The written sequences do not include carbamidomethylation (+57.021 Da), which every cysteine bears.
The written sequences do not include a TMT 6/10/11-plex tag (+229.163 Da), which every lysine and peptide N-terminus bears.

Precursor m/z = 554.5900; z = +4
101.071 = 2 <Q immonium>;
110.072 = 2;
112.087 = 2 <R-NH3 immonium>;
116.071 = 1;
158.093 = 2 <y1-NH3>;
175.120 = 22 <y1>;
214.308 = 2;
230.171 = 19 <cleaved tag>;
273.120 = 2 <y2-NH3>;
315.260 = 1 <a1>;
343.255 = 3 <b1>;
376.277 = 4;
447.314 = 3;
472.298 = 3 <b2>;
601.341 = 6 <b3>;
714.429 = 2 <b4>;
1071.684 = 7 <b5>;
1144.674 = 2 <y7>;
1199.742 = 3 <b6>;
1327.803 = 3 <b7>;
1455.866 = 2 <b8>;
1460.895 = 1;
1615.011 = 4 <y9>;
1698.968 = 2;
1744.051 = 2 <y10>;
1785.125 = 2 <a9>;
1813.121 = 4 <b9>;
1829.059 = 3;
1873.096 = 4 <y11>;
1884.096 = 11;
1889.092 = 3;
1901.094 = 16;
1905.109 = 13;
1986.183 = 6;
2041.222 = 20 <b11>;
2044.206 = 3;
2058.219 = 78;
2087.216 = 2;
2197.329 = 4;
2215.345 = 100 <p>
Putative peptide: LEELKQQQKLDR
How sure: very high
Alternative assignments: none
Modified residues: only the fixed ones | Chemical formula: C89[13C]12H174N23[15N]3O28 | Matched intensity: 58% | Cleavages seen: 10 of 11 | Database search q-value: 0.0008

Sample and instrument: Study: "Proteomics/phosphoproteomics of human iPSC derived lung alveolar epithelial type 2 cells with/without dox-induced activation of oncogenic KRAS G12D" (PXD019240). The sample under study is from Homo sapiens. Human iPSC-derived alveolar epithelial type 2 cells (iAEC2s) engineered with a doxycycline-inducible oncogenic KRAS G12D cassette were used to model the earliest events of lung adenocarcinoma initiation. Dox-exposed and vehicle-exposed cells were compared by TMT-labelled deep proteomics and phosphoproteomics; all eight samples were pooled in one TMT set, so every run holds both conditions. Sample conditions: strain: iPSC line with NKX2-1 GFP and SFTPC tdTomato reporters; material: iPSC-derived alveolar epithelial type 2 cells; genotype: doxycycline-inducible KRAS G12D in AAVS1; extract: whole proteome; tmt mix: doxycycline vs vehicle. Protease for the digest: trypsin. MS used: Q Exactive HF-X. Note that fragments of known charge are reported as if singly charged.